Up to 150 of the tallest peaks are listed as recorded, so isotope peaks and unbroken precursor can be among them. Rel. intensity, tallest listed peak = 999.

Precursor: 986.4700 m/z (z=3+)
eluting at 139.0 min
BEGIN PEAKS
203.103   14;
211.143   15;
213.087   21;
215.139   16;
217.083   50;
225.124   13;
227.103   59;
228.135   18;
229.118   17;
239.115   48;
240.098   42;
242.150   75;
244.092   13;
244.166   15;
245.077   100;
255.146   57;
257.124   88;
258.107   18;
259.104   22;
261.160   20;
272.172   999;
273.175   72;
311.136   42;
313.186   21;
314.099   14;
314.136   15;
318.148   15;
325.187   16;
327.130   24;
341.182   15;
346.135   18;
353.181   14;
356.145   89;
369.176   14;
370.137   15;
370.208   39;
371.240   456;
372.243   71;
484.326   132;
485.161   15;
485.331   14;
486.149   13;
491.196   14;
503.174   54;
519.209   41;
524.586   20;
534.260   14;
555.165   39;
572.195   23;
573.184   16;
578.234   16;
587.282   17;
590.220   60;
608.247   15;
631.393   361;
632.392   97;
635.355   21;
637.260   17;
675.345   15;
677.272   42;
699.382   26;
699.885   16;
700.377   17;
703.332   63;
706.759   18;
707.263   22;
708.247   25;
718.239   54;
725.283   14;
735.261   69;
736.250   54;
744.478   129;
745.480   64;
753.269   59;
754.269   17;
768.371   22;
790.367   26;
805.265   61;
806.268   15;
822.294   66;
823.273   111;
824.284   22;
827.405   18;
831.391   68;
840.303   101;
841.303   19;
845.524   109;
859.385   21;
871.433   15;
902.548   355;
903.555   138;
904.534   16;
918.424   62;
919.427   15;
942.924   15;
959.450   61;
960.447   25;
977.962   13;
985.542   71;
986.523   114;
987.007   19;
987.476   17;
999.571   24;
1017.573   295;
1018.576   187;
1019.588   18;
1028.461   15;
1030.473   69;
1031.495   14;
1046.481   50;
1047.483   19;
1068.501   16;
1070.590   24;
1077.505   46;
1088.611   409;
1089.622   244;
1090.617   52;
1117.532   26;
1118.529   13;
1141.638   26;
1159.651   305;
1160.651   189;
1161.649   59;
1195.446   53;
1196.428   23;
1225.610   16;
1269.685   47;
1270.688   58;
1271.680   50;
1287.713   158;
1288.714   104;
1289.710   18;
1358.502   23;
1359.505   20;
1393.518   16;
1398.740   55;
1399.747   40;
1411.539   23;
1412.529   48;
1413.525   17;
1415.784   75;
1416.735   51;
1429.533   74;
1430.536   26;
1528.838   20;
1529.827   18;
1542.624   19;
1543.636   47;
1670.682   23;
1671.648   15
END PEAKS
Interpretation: DESGNSYSPEEYALQQAADGTIFLVPR
Reliability: 99%
Competing matches: none
Mods: none
Formula: C129H193N33O47
Error: +5.2 ppm
Matched intensity: 77%
Bond coverage: 19 of 26
Source protein: Transcription factor NF-E2 45 kDa subunit (NFE2, Q16621)
Residues: 339-365
Organism: Homo sapiens
Precursor neutral mass: 2956.388 Da
Residues whose order the peaks leave open: D1-E2, S3-N5, S6-Y7, P9-E11, P26-R27
Annotated peaks: {"215.139": "internal TI", "217.083": "a2", "227.103": "internal PE", "242.150": "internal LQ", "244.092": "internal ADG", "245.077": "b2", "255.146": "y2-NH3", "257.124": "internal QQ", "258.107": "internal AAD", "259.104": "internal SGN", "261.160": "internal IF", "272.172": "y2", "273.175": "y2 iso1", "313.186": "internal ALQ", "314.099": "b3-H2O", "314.136": "internal SPE", "346.135": "internal SGNS", "356.145": "internal PEE", "370.208": "internal LQQ", "371.240": "y3", "372.243": "y3 iso1", "484.326": "y4", "485.161": "b5-H2O", "485.331": "y4 iso1", "486.149": "b5-NH3", "503.174": "b5", "519.209": "internal PEEY", "572.195": "b6-H2O", "573.184": "b6-NH3", "631.393": "y5", "632.392": "y5 iso1", "635.355": "y12-H2O++", "699.382": "y13-H2O++", "699.885": "y13-H2O++ iso1", "703.332": "internal PEEYAL", "735.261": "b7-H2O", "736.250": "b7-NH3", "744.478": "y6", "745.480": "y6 iso1", "753.269": "b7", "754.269": "b7 iso1", "822.294": "b8-H2O", "823.273": "b8-NH3", "824.284": "b8-NH3 iso1", "840.303": "b8", "841.303": "b8 iso1", "845.524": "y7", "902.548": "y8", "903.555": "y8 iso1", "999.571": "y9-H2O", "1017.573": "y9", "1018.576": "y9 iso1", "1019.588": "y9 iso2", "1088.611": "y10", "1089.622": "y10 iso1", "1090.617": "y10 iso2", "1141.638": "y11-H2O", "1159.651": "y11", "1160.651": "y11 iso1", "1161.649": "y11 iso2", "1195.446": "b11", "1269.685": "y12-H2O", "1270.688": "y12-NH3", "1287.713": "y12", "1288.714": "y12 iso1", "1289.710": "y12 iso2", "1358.502": "b12", "1359.505": "b12 iso1", "1398.740": "y13-NH3", "1399.747": "y13-NH3 iso1", "1411.539": "b13-H2O", "1429.533": "b13", "1430.536": "b13 iso1", "1528.838": "y14", "1542.624": "b14", "1670.682": "b15"}

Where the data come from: Material from Homo sapiens was analysed. Sample conditions: material: cord blood-derived erythroid cells; fraction: SCX fraction 1; method: Q Exactive, label-free. Proteins were digested with trypsin. Which fragmentation method? HCD.